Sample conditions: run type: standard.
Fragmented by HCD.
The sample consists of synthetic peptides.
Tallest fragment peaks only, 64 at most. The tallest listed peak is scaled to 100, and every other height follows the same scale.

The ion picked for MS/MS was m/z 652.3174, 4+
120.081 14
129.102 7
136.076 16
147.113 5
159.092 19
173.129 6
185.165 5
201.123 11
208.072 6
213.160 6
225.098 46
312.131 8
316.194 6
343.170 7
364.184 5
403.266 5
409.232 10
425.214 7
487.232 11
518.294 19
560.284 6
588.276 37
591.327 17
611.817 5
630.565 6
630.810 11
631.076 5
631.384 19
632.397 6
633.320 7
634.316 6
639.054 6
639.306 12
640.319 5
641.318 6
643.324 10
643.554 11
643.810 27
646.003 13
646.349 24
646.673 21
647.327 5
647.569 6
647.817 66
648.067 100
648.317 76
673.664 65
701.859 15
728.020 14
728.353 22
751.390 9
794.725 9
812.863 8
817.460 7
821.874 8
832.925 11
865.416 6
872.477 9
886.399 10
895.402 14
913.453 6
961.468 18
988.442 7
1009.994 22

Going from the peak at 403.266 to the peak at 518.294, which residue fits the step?
The interval measures 115.028 and matches aspartate (D), residue mass 115.027.

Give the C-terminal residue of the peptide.
Lysine, K.

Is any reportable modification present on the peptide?
Yes, list carbamidomethylation on C8.

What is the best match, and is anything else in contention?
SHSLYPPC[+57.0215]YVHDVSFWIDQKK (0.99)

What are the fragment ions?
  120.08 F immonium
  129.10 y1-H2O
  136.08 Y immonium
  147.11 y1
  159.09 W immonium
  173.13 int SL-CO
  201.12 int SL
  225.10 b2
  312.13 b3
  316.19 y5++
  343.17 b6++
  364.18 int SLY
  403.27 y3
  409.23 y6++
  425.21 b4
  518.29 y4
  560.28 a5
  588.28 b5
  630.57 y20++++
  630.81 y20++++ 13C
  641.32 y15+++
  647.82 precursor-H2O++++
  648.07 precursor-NH3++++
  648.32 precursor-NH3++++ 13C
  673.66 y16+++
  701.86 y11++
  728.02 y17+++
  728.35 y17+++ 13C
  751.39 y12++
  794.73 y19+++
  812.86 b14-H2O++
  817.46 y6
  821.87 b14++
  832.93 y13++
  886.40 b15-H2O++
  895.40 b15++
  961.47 y15++
  988.44 b16++
  1009.99 y16++